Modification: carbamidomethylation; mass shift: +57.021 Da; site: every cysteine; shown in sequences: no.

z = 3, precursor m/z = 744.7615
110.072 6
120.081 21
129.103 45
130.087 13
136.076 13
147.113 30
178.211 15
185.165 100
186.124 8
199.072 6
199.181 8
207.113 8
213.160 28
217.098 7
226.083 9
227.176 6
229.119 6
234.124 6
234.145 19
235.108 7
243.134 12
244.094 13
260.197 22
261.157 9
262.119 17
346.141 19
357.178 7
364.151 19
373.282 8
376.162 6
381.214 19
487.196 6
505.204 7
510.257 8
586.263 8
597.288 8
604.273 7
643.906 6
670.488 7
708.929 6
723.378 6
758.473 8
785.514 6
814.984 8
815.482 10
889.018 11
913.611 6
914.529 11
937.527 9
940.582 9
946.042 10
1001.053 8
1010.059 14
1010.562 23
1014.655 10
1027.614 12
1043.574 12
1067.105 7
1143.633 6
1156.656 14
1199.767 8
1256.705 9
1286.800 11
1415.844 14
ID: VIENFNVESGKTKDLALIIK isolated at M+1 0.65; alternatively VIENFN[+0.9840]VESGKTKDLALIIK 0.15; alternatively VIEN[+0.9840]FNVESGKTKDLALIIK 0.05
Labelled peaks (top candidate):
m/z 120.081: imm(F)
m/z 129.103: y1-H2O
m/z 130.087: y1-NH3
m/z 147.113: y1
m/z 185.165: a2
m/z 213.160: b2
m/z 260.197: y2
m/z 357.178: int(IEN)
m/z 373.282: y3
m/z 376.162: int(NFN)
m/z 505.204: int(ENFN)
m/z 643.906: y12^2
m/z 670.488: y6
m/z 785.514: y7
m/z 814.984: y15^2
m/z 815.482: y15^2 13C
m/z 913.611: y8
m/z 1001.053: y18-H2O^2
m/z 1010.059: y18^2
m/z 1010.562: y18^2 13C
m/z 1014.655: y9
m/z 1199.767: y11
m/z 1286.800: y12
m/z 1415.844: y13

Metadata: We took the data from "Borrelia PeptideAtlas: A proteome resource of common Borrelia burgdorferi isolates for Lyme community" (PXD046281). Sample species: Borreliella burgdorferi. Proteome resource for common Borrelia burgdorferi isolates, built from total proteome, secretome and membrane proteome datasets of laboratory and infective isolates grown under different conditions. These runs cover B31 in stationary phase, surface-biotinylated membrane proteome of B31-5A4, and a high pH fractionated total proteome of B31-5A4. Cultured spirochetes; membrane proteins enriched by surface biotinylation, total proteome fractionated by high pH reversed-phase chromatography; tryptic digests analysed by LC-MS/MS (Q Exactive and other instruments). The sample: run type: fraction series; strain: B31-5A4; extract: total proteome, high pH reversed-phase fractionation; fraction: fraction 9.